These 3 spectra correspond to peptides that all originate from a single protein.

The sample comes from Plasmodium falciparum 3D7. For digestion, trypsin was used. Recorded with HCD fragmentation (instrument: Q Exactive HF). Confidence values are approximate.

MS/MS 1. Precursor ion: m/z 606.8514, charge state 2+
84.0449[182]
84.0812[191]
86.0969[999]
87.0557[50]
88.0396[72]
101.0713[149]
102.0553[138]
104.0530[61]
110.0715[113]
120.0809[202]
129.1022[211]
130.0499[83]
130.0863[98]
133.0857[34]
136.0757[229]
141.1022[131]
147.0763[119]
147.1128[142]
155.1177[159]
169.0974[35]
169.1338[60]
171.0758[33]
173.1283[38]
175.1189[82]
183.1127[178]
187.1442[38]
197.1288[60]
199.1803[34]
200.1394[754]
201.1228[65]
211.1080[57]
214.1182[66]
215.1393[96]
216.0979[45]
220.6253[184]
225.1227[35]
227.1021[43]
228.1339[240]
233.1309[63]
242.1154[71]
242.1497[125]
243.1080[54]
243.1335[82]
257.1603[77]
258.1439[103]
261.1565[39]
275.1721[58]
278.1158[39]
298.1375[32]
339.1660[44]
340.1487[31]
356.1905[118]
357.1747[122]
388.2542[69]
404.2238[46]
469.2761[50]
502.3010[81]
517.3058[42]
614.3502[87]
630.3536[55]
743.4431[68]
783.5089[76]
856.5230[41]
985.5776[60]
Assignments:
m/z 147.1128: y1
m/z 275.1721: y2
m/z 388.2542: y3
m/z 502.3010: y4
m/z 630.3536: y5
m/z 743.4431: y6
m/z 856.5230: y7
m/z 985.5776: y8
m/z 228.1339: b2
m/z 357.1747: b3
m/z 129.1022: y1-18
m/z 130.0863: y1-17
m/z 257.1603: y2-18
m/z 258.1439: y2-17
m/z 211.1080: b2-17
m/z 339.1660: b3-18
m/z 340.1487: b3-17
m/z 87.0557: a1
m/z 200.1394: a2
m/z 215.1393: internal IE-28
m/z 225.1227: internal IE-18
m/z 242.1497: internal IQ
m/z 243.1080: internal QN
m/z 243.1335: internal IE
m/z 356.1905: internal IQN
m/z 469.2761: internal IIQN
m/z 84.0449: E-18 immonium
m/z 84.0812: K-17 immonium
m/z 86.0969: L/I immonium
m/z 101.0713: Q immonium
m/z 102.0553: E immonium
Peptide: NIEIIQNLQK
ID confidence: firm, 99%
Next best: nothing close

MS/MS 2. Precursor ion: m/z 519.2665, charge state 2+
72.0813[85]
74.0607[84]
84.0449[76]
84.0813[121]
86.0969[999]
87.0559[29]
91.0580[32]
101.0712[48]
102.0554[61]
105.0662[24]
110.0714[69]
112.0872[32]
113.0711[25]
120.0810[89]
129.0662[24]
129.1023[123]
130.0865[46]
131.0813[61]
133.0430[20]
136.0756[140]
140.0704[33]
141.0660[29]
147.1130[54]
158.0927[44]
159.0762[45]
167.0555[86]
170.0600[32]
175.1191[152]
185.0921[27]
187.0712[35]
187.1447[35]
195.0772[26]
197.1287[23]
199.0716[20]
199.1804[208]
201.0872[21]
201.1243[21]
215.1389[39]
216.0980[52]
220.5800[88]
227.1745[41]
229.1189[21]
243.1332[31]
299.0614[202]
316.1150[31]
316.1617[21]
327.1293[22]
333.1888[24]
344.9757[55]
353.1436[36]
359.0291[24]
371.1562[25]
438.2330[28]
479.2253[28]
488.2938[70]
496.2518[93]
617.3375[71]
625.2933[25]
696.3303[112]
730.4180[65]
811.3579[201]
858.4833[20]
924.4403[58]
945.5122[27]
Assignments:
m/z 175.1191: y1
m/z 333.1888: y3
m/z 496.2518: y4
m/z 625.2933: y5
m/z 696.3303: y6
m/z 811.3579: y7
m/z 924.4403: y8
m/z 227.1745: b2
m/z 158.0927: y1-17
m/z 316.1617: y3-17
m/z 479.2253: y4-17
m/z 199.1804: a2
m/z 131.0813: internal GT-28
m/z 141.0660: internal GT-18
m/z 159.0762: internal GT
m/z 187.0712: internal DA
m/z 201.0872: internal AE
m/z 201.1243: internal LD-28
m/z 229.1189: internal LD
m/z 316.1150: internal DAE
m/z 74.0607: T immonium
m/z 84.0449: E-18 immonium
m/z 86.0969: L/I immonium
m/z 102.0554: E immonium
m/z 112.0872: R-17 immonium
m/z 136.0756: Y immonium
Peptide: ILDAEYGTR
ID confidence: firm, 99%
Next best: nothing close

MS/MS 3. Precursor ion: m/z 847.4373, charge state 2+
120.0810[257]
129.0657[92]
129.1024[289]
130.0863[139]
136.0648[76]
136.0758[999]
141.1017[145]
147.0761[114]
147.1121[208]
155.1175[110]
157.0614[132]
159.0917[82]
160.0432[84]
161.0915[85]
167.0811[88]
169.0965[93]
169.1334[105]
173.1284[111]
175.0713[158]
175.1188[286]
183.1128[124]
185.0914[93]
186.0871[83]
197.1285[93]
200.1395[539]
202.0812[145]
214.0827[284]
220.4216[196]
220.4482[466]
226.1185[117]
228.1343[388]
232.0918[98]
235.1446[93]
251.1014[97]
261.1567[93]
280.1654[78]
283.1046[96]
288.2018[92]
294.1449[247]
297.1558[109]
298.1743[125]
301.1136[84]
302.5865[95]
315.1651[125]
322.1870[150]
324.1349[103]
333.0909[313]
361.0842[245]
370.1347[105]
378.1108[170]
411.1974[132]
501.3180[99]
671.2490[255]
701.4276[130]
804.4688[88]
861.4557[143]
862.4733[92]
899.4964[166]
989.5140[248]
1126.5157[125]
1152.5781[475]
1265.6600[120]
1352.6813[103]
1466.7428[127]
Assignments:
m/z 175.1188: y1
m/z 288.2018: y2
m/z 501.3180: y4
m/z 701.4276: y6
m/z 861.4557: y7
m/z 989.5140: y8
m/z 1152.5781: y9
m/z 1265.6600: y10
m/z 1352.6813: y11
m/z 1466.7428: y12
m/z 228.1343: b2
m/z 411.1974: b4-18
m/z 200.1395: a2
m/z 297.1558: internal INS-18
m/z 315.1651: internal INS
m/z 136.0758: Y immonium
Peptide: NINSIYQC(+57.02)SINVIR
ID confidence: firm, 99%
Next best: nothing close

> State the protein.
Swt1-like HEPN domain-containing protein (PF3D7_1364000, A0A5K1K9G3).

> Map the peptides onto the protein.
NINSIYQCSINVIR (394-407), ILDAEYGTR (707-715), NIEIIQNLQK (760-769).

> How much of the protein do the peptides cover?
33 of 827 amino acid residues (4%).